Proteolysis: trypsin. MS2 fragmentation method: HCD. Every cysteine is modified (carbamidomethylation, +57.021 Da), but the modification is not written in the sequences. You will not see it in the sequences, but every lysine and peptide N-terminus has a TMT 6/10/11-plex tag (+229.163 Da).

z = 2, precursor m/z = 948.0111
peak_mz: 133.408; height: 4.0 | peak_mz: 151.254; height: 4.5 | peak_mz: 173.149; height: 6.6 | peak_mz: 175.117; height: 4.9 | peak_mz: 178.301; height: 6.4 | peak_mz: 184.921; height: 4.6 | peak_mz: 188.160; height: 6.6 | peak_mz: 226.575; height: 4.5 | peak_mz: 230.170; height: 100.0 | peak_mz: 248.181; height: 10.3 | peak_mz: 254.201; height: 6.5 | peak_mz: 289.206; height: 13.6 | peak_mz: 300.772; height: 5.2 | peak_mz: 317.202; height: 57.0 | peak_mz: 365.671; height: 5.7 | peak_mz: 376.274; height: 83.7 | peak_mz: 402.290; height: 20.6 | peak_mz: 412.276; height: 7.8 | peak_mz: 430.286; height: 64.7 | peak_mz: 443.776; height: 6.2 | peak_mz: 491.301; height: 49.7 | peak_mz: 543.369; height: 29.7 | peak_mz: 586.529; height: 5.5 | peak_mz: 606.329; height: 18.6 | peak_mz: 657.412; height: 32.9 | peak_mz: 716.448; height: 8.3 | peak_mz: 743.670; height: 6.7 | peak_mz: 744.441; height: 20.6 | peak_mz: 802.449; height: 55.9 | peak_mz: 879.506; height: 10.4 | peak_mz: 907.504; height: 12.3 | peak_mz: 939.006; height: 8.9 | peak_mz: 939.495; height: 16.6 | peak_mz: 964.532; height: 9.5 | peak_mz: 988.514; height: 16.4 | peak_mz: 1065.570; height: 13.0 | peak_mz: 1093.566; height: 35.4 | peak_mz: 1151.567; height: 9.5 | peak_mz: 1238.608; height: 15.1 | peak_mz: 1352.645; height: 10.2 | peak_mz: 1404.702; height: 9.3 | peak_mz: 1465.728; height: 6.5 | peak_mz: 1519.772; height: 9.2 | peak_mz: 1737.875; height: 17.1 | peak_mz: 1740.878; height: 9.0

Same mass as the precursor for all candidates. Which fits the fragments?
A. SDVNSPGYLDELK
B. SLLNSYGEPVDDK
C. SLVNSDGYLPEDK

B, peptide SLLNSYGEPVDDK. b and y ion matches: 3 for A, 18 for B and 7 for C.

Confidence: 0.99
Peak assignments: tag ion = 230.170 | y1 = 376.274 | b2 = 430.286 | b1 = 317.202 | y5 = 802.449 | y2 = 491.301 | b8 = 1093.566 | b4 = 657.412 | b3 = 543.369 | a2 = 402.290 | b5 = 744.441 | y3 = 606.329 | precursor-NH3++ = 939.495 | y7 = 988.514 | y9 = 1238.608 | a1 = 289.206 | a8 = 1065.570 | b6 = 907.504 | a6 = 879.506 | y10 = 1352.645 | y8 = 1151.567 | b7 = 964.532 | b11 = 1404.702 | precursor-H2O++ = 939.006 | a5 = 716.448 | b2-H2O = 412.276 | y11 = 1465.728